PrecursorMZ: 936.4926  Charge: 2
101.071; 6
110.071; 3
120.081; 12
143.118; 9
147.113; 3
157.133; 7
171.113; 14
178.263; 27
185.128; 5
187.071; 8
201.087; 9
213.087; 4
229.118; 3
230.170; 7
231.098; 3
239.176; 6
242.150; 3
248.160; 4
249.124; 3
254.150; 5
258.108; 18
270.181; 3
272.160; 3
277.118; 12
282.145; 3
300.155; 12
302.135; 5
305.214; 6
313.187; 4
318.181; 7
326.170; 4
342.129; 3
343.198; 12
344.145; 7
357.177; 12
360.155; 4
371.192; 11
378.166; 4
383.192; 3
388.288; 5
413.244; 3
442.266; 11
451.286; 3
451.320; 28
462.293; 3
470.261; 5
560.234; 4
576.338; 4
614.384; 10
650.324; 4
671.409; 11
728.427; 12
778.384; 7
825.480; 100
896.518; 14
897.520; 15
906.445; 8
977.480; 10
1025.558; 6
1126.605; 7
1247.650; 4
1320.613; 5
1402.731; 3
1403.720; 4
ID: VAEGIFETEAPGGYK[TMTpro] (confidence 0.99)
PTMs: a TMTpro tag on K15; Elemental formula: C79[13C]7H131N17[15N]2O27; Calculated mass: 1870.9637 Da; Mass error: +3.7 ppm; Matched intensity: 68%; Cleavages seen: 12 of 14; From protein: Glyoxalase domain-containing protein 4 (Glod4, Q9CPV4)
Labelled peaks:
101.071; 6 unassigned
110.071; 3 unassigned
120.081; 12 immonium F
143.118; 9 a2
147.113; 3 unassigned
157.133; 7 unassigned
171.113; 14 b2
178.263; 27 unassigned
185.128; 5 unassigned
187.071; 8 internal EG
201.087; 9 internal AE
213.087; 4 internal ET-H2O
229.118; 3 unassigned
230.170; 7 unassigned
231.098; 3 internal ET
239.176; 6 unassigned
242.150; 3 unassigned
248.160; 4 unassigned
249.124; 3 internal FE-CO
254.150; 5 unassigned
258.108; 18 internal AEG
270.181; 3 unassigned
272.160; 3 a3
277.118; 12 internal FE
282.145; 3 b3-H2O
300.155; 12 b3
302.135; 5 internal TEA
305.214; 6 intact tag
313.187; 4 unassigned
318.181; 7 internal GIF
326.170; 4 unassigned
342.129; 3 unassigned
343.198; 12 unassigned
344.145; 7 unassigned
357.177; 12 b4
360.155; 4 internal FET-H2O
371.192; 11 internal AEGI
378.166; 4 internal FET
383.192; 3 unassigned
388.288; 5 unassigned
413.244; 3 unassigned
442.266; 11 a5
451.286; 3 unassigned
451.320; 28 y1
462.293; 3 unassigned
470.261; 5 b5
560.234; 4 unassigned
576.338; 4 unassigned
614.384; 10 y2
650.324; 4 unassigned
671.409; 11 y3
728.427; 12 y4
778.384; 7 unassigned
825.480; 100 y5
896.518; 14 y6
897.520; 15 y6 isotope
906.445; 8 unassigned
977.480; 10 unassigned
1025.558; 6 y7
1126.605; 7 y8
1247.650; 4 unassigned
1320.613; 5 unassigned
1402.731; 3 y10
1403.720; 4 unassigned

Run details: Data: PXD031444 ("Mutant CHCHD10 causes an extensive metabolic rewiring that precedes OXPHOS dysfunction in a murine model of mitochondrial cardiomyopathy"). Species of origin: Mus musculus. Experimental condition: material: heart. The peptides come from proteins digested with trypsin. Precursors were fragmented using HCD; instrument: Orbitrap Fusion Lumos.